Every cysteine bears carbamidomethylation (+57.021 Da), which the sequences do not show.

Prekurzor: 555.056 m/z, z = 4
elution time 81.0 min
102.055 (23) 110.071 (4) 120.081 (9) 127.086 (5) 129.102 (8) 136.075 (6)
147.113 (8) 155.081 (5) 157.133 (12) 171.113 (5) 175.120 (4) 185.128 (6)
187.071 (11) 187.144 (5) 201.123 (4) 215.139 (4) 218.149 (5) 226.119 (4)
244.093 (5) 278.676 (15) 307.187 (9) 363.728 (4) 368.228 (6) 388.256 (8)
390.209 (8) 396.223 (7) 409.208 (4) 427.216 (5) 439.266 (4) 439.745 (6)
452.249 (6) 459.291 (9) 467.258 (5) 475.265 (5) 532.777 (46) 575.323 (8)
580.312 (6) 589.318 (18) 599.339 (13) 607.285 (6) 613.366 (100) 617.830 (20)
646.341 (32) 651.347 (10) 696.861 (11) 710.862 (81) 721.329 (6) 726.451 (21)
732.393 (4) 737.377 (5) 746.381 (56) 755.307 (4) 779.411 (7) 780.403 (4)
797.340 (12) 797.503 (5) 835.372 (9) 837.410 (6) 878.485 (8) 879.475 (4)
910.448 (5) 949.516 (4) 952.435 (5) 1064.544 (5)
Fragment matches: 147.113 [y1]; 218.149 [y2]; 388.256 [y4]; 459.291 [y5]; 278.676 [y6(2+)]; 613.366 [y7]; 307.187 [y7(2+)]; 726.451 [y8]; 363.728 [y8(2+)]; 779.411 [b7]; 390.209 [b7(2+)]; 878.485 [b8]; 439.745 [b8(2+)]; 949.516 [b9]; 475.265 [b9(2+)]; 1064.544 [b10]; 532.777 [b10(2+)]; 589.318 [b11(2+)]; 617.830 [b12(2+)]; 646.341 [b13(2+)]; 710.862 [b14(2+)]; 746.381 [b15(2+)]; 129.102 [y1-18]; 201.123 [y2-17]; 127.086 [b2-17(2+)]; 580.312 [b11-18(2+)]; 737.377 [b15-18(2+)]; 155.081 [GP internal]; 157.133 [AI-28 internal]; 171.113 [VA internal]; 185.128 [AI internal]; 187.071 [AD internal]; 226.119 [GPA internal]; 244.093 [GGE internal]; 102.055 [Imm-E]; 110.071 [Imm-H]
Likeliest peptide: IRDLSGHVADIGGEAIGPAGLAK - 99%
Formula: C96H161N29O31 | Share of listed intensity explained: 77% | Cleavages seen: 15 of 22 | Precursor neutral mass: 2216.195 Da

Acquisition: Cleaved with trypsin. The mass spectrometer used was Orbitrap Exploris 480, with HCD as the fragmentation method.